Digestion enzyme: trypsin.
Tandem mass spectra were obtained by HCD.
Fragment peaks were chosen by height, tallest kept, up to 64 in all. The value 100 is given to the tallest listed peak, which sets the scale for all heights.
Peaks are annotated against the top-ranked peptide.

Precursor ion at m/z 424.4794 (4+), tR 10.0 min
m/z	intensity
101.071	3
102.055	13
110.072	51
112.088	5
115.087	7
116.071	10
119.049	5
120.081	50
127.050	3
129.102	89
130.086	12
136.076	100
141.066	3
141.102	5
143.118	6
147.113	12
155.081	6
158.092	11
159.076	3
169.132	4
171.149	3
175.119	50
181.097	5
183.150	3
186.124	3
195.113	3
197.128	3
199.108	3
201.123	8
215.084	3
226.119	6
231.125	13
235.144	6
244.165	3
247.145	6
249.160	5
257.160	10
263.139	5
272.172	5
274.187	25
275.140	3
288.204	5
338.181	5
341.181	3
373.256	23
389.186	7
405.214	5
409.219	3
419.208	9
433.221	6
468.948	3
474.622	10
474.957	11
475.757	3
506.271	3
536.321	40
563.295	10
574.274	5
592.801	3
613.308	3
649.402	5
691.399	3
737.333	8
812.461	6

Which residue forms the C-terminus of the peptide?
Arginine (R).

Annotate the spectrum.
110.072 -> imm H | 112.088 -> imm R-NH3 | 136.076 -> imm Y | 158.092 -> y1-NH3 | 175.119 -> y1 | 235.144 -> internal YV-CO | 257.160 -> y2-NH3 | 263.139 -> internal YV | 274.187 -> y2 | 275.140 -> b2-NH3 | 341.181 -> internal PDK | 373.256 -> y3 | 389.186 -> b3-NH3 | 433.221 -> b7-H2O^2 | 536.321 -> y4 | 649.402 -> y5 | 812.461 -> y6

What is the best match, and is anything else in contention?
KYNPDKHYIYVVR
Estimated confidence: confident

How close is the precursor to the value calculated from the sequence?
Error in ppm: -3.3 (calculated m/z 424.4808).

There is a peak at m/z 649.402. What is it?
m/z 649.402 = y5; the last 5 residues (IYVVR), charge 1+.

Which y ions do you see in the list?
y1, y2, y3, y4, y5 and y6.

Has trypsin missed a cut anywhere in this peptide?
Missed cleavage count: 2; located after K1 and K6.